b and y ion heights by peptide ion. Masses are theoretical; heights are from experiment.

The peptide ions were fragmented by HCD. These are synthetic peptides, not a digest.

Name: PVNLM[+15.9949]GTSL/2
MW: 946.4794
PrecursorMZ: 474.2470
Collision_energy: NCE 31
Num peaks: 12
132.102 80 y1
197.128 40 b2
219.134 100 y2
311.171 54 b3
424.255 39 b4
524.238 2 y5
571.291 32 b5
628.312 5 b6
637.323 5 y6
729.360 12 b7
816.392 19 b8
850.434 1 y8

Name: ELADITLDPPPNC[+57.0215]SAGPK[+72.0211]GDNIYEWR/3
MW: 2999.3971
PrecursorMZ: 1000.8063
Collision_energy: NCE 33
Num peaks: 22
175.119 62 y1
243.134 28 b2
314.171 8 b3
361.198 62 y2
429.198 65 b4
490.241 21 y3
542.282 18 b5
643.330 18 b6
653.304 42 y4
675.328 49 y10++
703.839 18 y11++
766.388 18 y5
871.441 13 b8
880.431 57 y6
995.458 15 y7
1052.480 100 y8
1252.596 18 y9
1349.648 54 y10
1406.670 65 y11
1436.185 47 y25++
1477.707 31 y12
1564.739 10 y13

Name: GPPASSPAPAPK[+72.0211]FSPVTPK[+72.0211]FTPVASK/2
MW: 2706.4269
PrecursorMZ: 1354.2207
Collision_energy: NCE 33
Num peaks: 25
147.113 8 y1
155.081 28 b2
234.145 17 y2
252.134 15 b3
305.182 35 y3
323.171 24 b4
404.250 4 y4
410.203 11 b5
497.235 18 b6
501.303 100 y5
594.288 11 b7
602.351 35 y6
665.325 34 b8
749.419 13 y7
833.415 15 b10
1046.588 74 y9
1130.584 6 b12
1147.636 23 y10
1277.652 4 b13
1343.757 30 y12
1364.684 5 b14
1430.789 14 y13
1577.857 8 y14
1661.853 10 b17
1875.026 13 y16

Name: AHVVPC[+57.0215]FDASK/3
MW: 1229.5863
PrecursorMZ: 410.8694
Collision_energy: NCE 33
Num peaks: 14
147.113 22 y1
204.124 1 b4++
209.103 50 b2
234.145 33 y2
252.650 2 b5++
305.182 29 y3
308.172 100 b3
407.240 81 b4
412.684 3 y7++
420.209 31 y4
504.293 6 b5
567.277 27 y5
664.324 3 b6
727.308 9 y6

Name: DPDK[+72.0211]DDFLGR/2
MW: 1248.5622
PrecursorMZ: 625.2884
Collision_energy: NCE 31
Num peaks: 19
175.119 53 y1
213.087 39 b2
232.140 52 y2
328.114 23 b3
345.224 19 y3
461.735 4 y7++
492.293 40 y4
519.249 8 y8++
528.230 32 b4
538.233 2 b9++
567.775 100 y9++
607.320 81 y5
643.257 21 b5
722.347 86 y6
758.284 7 b6
905.352 2 b7
922.463 39 y7
1018.436 1 b8
1037.490 58 y8

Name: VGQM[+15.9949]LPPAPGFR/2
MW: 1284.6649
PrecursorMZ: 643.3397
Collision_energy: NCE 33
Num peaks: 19
157.097 2 b2
175.119 11 y1
285.156 12 b3
322.187 1 y2
322.679 1 y6++
371.206 7 y7++
379.209 1 y3
432.191 9 b4
476.262 12 y4
501.266 2 y9++
545.275 3 b5
547.299 2 y5
642.328 1 b6
644.352 13 y6
741.404 100 y7
810.418 1 b8
854.488 12 y8
1001.524 4 y9
1186.604 1 y11